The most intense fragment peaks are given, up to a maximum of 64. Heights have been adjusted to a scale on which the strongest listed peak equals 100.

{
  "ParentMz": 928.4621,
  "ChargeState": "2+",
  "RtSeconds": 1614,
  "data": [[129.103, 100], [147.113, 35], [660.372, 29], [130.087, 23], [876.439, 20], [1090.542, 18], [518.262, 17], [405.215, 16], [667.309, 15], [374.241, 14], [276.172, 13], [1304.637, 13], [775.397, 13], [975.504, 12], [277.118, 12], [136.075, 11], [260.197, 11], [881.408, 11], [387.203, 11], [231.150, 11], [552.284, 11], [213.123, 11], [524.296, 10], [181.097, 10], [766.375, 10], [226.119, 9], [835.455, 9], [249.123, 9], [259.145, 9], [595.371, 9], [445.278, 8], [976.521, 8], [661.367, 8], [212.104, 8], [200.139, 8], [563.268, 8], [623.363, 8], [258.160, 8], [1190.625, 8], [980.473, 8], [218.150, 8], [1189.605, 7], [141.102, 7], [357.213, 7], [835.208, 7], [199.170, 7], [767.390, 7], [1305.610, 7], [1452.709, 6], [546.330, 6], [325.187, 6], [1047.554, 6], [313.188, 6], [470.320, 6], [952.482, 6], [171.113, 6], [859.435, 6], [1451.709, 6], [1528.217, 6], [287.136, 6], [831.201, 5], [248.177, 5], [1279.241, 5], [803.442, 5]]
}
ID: KFEFDVDVTDGGTANLK
Certainty: confident, 99%
Monoisotopic mass: 1854.9000 Da; Bond coverage: 14 of 16; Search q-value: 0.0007; Protein: Rhamnogalacturonan lyase domain-containing protein (NITMOv2_3655, A0A0K2GHF5); Position in protein: 245-261; Order not fixed by the main ion series: K1-F2
Annotation:
y1-H2O 129.10
y1-NH3 130.09
y1 147.11
a2 248.18
internal FE-CO 249.12
b2-H2O 258.16
b2-NH3 259.15
y2 260.20
b2 276.17
internal FE 277.12
internal TAN 287.14
y3-NH3 357.21
y3 374.24
b3-H2O 387.20
b3 405.22
y4 445.28
y5 546.33
b4 552.28
y7 660.37
b5 667.31
b6 766.38
y8 775.40
y9 876.44
b7 881.41
a8 952.48
y10 975.50
b8 980.47
y11 1090.54
y12 1189.61
y13 1304.64
y14 1451.71
y14 iso1 1452.71

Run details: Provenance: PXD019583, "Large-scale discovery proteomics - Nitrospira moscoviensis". Species: Nitrospira moscoviensis. Recorded for this sample: strain: M-1; genome: NZ_CP011801.1; material: cells; medium: NOB mineral salts medium with nitrite; setting: membrane bioreactor, steady state; extract: membrane protein fraction (DDM solubilised). Peptides were produced with trypsin as the protease. Spectra from Q Exactive.